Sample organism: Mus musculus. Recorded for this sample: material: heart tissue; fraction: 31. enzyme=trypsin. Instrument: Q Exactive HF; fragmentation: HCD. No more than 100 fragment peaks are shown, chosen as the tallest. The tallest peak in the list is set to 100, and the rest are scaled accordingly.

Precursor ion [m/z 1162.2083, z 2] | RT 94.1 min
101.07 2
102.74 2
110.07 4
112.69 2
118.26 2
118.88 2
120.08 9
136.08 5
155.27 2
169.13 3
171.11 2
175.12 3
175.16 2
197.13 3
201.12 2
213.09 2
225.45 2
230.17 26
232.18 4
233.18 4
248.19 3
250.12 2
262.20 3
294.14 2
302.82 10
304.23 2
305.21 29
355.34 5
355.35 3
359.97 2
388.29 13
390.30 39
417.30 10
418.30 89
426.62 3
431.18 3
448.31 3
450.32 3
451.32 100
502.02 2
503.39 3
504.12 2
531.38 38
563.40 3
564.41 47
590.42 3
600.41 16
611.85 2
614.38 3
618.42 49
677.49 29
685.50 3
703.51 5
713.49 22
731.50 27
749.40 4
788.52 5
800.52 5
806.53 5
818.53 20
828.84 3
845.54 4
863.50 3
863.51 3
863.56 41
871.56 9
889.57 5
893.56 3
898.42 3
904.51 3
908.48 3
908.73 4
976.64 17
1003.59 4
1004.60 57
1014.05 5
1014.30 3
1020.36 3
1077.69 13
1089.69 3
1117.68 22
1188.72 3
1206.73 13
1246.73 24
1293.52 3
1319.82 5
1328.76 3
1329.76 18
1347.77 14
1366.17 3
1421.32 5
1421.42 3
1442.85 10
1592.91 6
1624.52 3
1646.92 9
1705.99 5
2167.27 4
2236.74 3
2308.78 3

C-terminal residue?
Lysine, written K.

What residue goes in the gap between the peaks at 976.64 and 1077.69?
Gap: 101.05 | Match: threonine (T) | Residue mass: 101.05

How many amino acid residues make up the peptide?
Residue count: 16.

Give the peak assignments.
451.32 = y(1)+ +K[TMTpro]; 564.41 = y(2)+ +L; 677.49 = y(3)+ +I; 806.53 = y(4)+ +E; 863.56 = y(5)+ +G; 976.64 = y(6)+ +I; 1077.69 = y(7)+ +T; 1206.73 = y(8)+ +E; 1319.82 = y(9)+ +I; 1592.91 = y(12)+ +SAD; 1705.99 = y(13)+ +I; 418.30 = b(1)+ +[TMTpro]-I; 531.38 = b(2)+ +L; 618.42 = b(3)+ +S; 731.50 = b(4)+ +I; 818.53 = b(5)+ +S; 889.57 = b(6)+ +A; 1004.60 = b(7)+ +D; 1117.68 = b(8)+ +I; 1246.73 = b(9)+ +E; 1347.77 = b(10)+ +T; 1646.92 = b(13)+ +IGE; 788.52 = y(4)-H2O+; 845.54 = y(5)-H2O+; 1188.72 = y(8)-H2O+; 600.41 = b(3)-H2O+; 713.49 = b(4)-H2O+; 800.52 = b(5)-H2O+; 871.56 = b(6)-H2O+; 1329.76 = b(10)-H2O+; 1442.85 = b(11)-H2O+; 390.30 = a(1)+; 503.39 = a(2)+; 590.42 = a(3)+; 703.51 = a(4)+; 1089.69 = a(8)+; 171.11 = int IG; 201.12 = int LS; 305.21 = cleaved tag

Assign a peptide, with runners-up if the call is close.
1. [TMTpro]-ILSISADIETIGEILK[TMTpro] (99%)

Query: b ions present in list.
b1, b2, b3, b4, b5, b6, b7, b8, b9, b10 and b13.